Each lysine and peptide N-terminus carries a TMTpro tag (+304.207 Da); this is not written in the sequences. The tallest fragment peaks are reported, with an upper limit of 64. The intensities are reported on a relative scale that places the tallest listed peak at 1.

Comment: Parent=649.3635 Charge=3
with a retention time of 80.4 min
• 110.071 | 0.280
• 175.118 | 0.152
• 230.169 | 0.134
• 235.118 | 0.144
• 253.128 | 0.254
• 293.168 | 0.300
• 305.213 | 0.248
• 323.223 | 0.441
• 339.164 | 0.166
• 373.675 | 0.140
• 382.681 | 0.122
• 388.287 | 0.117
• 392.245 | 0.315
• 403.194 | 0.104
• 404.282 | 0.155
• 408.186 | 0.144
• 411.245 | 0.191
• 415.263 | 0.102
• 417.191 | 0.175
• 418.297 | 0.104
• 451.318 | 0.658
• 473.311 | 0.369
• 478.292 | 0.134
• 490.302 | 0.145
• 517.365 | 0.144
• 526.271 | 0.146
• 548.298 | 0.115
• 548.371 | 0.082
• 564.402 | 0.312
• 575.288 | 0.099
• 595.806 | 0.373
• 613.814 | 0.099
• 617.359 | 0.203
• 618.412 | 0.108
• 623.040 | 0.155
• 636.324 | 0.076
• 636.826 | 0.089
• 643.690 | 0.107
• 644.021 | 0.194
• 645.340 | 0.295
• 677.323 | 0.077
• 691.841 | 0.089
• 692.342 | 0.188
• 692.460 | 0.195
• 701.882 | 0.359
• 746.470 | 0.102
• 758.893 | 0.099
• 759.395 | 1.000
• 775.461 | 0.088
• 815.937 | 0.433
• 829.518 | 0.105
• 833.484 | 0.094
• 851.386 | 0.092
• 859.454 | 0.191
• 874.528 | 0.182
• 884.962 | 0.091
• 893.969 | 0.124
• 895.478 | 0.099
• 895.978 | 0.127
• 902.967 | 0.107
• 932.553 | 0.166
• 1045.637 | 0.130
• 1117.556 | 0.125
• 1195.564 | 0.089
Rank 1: VLTQQY(ph)HQLK (prob. 0.99)
Error: +0.2 ppm; Share of listed intensity explained: 26%; Specificity: one end was not made by the enzyme; Stretches of unproven order: none
Fragment assignments:
• 110.071 | 0.280 (imm. H)
• 175.118 | 0.152 (?)
• 230.169 | 0.134 (?)
• 235.118 | 0.144 (?)
• 253.128 | 0.254 (?)
• 293.168 | 0.300 (?)
• 305.213 | 0.248 (intact tag)
• 323.223 | 0.441 (?)
• 339.164 | 0.166 (?)
• 373.675 | 0.140 (?)
• 382.681 | 0.122 (?)
• 388.287 | 0.117 (?)
• 392.245 | 0.315 (?)
• 403.194 | 0.104 (?)
• 404.282 | 0.155 (b1)
• 408.186 | 0.144 (?)
• 411.245 | 0.191 (?)
• 415.263 | 0.102 (y4^2)
• 417.191 | 0.175 (?)
• 418.297 | 0.104 (?)
• 451.318 | 0.658 (y1)
• 473.311 | 0.369 (?)
• 478.292 | 0.134 (?)
• 490.302 | 0.145 (?)
• 517.365 | 0.144 (b2)
• 526.271 | 0.146 (?)
• 548.298 | 0.115 (?)
• 548.371 | 0.082 (?)
• 564.402 | 0.312 (y2)
• 575.288 | 0.099 (?)
• 595.806 | 0.373 (?)
• 613.814 | 0.099 (?)
• 617.359 | 0.203 (?)
• 618.412 | 0.108 (b3)
• 623.040 | 0.155 (?)
• 636.324 | 0.076 (?)
• 636.826 | 0.089 (?)
• 643.690 | 0.107 (prec-NH3^3)
• 644.021 | 0.194 (prec-NH3^3 13C)
• 645.340 | 0.295 (?)
• 677.323 | 0.077 (?)
• 691.841 | 0.089 (b8^2)
• 692.342 | 0.188 (?)
• 692.460 | 0.195 (y3)
• 701.882 | 0.359 (?)
• 746.470 | 0.102 (b4)
• 758.893 | 0.099 (?)
• 759.395 | 1.000 (?)
• 775.461 | 0.088 (?)
• 815.937 | 0.433 (?)
• 829.518 | 0.105 (y4)
• 833.484 | 0.094 (?)
• 851.386 | 0.092 (?)
• 859.454 | 0.191 (?)
• 874.528 | 0.182 (b5)
• 884.962 | 0.091 (?)
• 893.969 | 0.124 (?)
• 895.478 | 0.099 (?)
• 895.978 | 0.127 (?)
• 902.967 | 0.107 (?)
• 932.553 | 0.166 (?)
• 1045.637 | 0.130 (?)
• 1117.556 | 0.125 (b6)
• 1195.564 | 0.089 (?)

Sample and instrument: Recorded for this sample: fraction: 1. The enzyme used for digestion was trypsin. Fragmentation was carried out by HCD.